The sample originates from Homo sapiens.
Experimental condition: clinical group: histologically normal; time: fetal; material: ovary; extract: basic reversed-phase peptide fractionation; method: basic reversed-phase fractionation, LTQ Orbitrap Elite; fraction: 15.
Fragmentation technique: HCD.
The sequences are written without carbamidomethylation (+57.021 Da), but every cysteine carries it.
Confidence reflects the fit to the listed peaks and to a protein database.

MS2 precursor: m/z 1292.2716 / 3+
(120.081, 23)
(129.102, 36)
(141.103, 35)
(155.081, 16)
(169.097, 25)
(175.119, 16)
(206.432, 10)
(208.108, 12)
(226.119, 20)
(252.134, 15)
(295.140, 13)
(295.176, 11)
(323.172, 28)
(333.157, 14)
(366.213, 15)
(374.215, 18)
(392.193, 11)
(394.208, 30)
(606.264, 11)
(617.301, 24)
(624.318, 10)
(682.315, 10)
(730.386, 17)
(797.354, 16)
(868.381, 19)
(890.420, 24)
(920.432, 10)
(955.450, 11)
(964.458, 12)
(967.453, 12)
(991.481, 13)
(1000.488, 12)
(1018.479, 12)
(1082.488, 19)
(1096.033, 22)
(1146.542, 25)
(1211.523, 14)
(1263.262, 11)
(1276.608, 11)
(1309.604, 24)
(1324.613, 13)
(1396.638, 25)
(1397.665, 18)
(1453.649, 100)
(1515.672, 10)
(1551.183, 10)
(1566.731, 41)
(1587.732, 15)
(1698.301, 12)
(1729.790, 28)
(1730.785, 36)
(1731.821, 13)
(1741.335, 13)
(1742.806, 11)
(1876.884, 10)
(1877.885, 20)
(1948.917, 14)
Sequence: APGPASGGSGEVDELFDVKNAFYIGSYQQCINEAQR
Certainty: 99%
PTMs: only the fixed ones
Theoretical neutral mass: 3873.7904 Da
Mass error: +0.7 ppm
Share of listed intensity explained: 74%
Cleavages seen: 25 of 35
Precursor neutral mass: 3873.793 Da
Fragment ions: 175.119 y(1)+ | 374.215 y(3)+ | 252.134 y(4)++ | 617.301 y(5)+ | 730.386 y(6)+ | 890.420 y(7)+ | 1018.479 y(8)+ | 1146.542 y(9)+ | 1309.604 y(10)+ | 1396.638 y(11)+ | 1453.649 y(12)+ | 1566.731 y(13)+ | 1729.790 y(14)+ | 1876.884 y(15)+ | 1741.335 y(31)++ | 169.097 b(2)+ | 226.119 b(3)+ | 323.172 b(4)+ | 394.208 b(5)+ | 682.315 b(9)+ | 868.381 b(11)+ | 967.453 b(12)+ | 1082.488 b(13)+ | 1211.523 b(14)+ | 1324.613 b(15)+ | 964.458 b(20)++ | 208.108 b(3)-H2O+ | 955.450 b(20)-H2O++ | 1742.806 b(33)-NH3++ | 141.103 a(2)+ | 295.176 a(4)+ | 366.213 a(5)+ | 155.081 int PG | 333.157 int NAF | 120.081 immonium F | 1730.785 y(14)+ isotope | 1877.885 y(15)+ isotope